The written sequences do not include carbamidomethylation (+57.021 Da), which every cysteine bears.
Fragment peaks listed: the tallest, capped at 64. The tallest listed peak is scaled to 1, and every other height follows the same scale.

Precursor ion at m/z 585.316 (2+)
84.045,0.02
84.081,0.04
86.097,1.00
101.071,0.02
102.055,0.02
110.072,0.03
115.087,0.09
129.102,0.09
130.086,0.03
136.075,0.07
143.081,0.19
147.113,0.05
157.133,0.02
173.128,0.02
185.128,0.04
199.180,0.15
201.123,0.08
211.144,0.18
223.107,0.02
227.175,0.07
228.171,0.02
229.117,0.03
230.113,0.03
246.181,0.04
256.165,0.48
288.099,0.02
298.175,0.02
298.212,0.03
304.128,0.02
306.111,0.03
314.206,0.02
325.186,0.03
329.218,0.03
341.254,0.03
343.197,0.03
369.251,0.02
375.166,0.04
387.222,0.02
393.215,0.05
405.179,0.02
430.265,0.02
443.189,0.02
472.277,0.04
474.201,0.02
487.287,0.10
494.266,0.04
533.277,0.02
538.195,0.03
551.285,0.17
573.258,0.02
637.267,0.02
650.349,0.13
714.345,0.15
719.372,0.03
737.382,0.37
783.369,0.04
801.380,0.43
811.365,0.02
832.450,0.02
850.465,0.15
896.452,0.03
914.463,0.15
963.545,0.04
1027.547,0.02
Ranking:
1) AALLSYGTM(ox)VK | 99%
Chemical formula: C52H88N12O16S | Matched intensity: 87% | Bonds covered: 9 of 10
Peak labels:
84.045,0.02 <?>
84.081,0.04 <Imm-K-17>
86.097,1.00 <Imm-L/I>
101.071,0.02 <?>
102.055,0.02 <?>
110.072,0.03 <?>
115.087,0.09 <a2>
129.102,0.09 <y1-18>
130.086,0.03 <y1-17>
136.075,0.07 <Imm-Y>
143.081,0.19 <b2>
147.113,0.05 <y1>
157.133,0.02 <internal AL-28>
173.128,0.02 <internal LS-28>
185.128,0.04 <internal AL>
199.180,0.15 <internal LL-28>
201.123,0.08 <internal LS>
211.144,0.18 <?>
223.107,0.02 <?>
227.175,0.07 <internal LL>
228.171,0.02 <a3>
229.117,0.03 <?>
230.113,0.03 <?>
246.181,0.04 <y2>
256.165,0.48 <b3>
288.099,0.02 <internal GTM(ox)-18>
298.175,0.02 <?>
298.212,0.03 <internal ALL>
304.128,0.02 <?>
306.111,0.03 <internal GTM(ox)>
314.206,0.02 <internal LLS>
325.186,0.03 <?>
329.218,0.03 <y3-64>
341.254,0.03 <a4>
343.197,0.03 <?>
369.251,0.02 <b4>
375.166,0.04 <?>
387.222,0.02 <?>
393.215,0.05 <y3>
405.179,0.02 <internal GTM(ox)V>
430.265,0.02 <y4-64>
443.189,0.02 <?>
472.277,0.04 <?>
474.201,0.02 <?>
487.287,0.10 <y5-64>
494.266,0.04 <y4>
533.277,0.02 <y5-18>
538.195,0.03 <?>
551.285,0.17 <y5>
573.258,0.02 <?>
637.267,0.02 <?>
650.349,0.13 <y6-64>
714.345,0.15 <y6>
719.372,0.03 <?>
737.382,0.37 <y7-64>
783.369,0.04 <y7-18>
801.380,0.43 <y7>
811.365,0.02 <?>
832.450,0.02 <?>
850.465,0.15 <y8-64>
896.452,0.03 <y8-18>
914.463,0.15 <y8>
963.545,0.04 <y9-64>
1027.547,0.02 <y9>

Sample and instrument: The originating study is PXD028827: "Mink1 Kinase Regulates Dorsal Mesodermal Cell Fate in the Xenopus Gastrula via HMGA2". Sample organism: Xenopus tropicalis. Sample details: material: whole embryo lysate, soluble fraction; genotype: wild type; treatment: uninjected control; time: stage 12. These spectra were measured on LTQ Orbitrap Elite.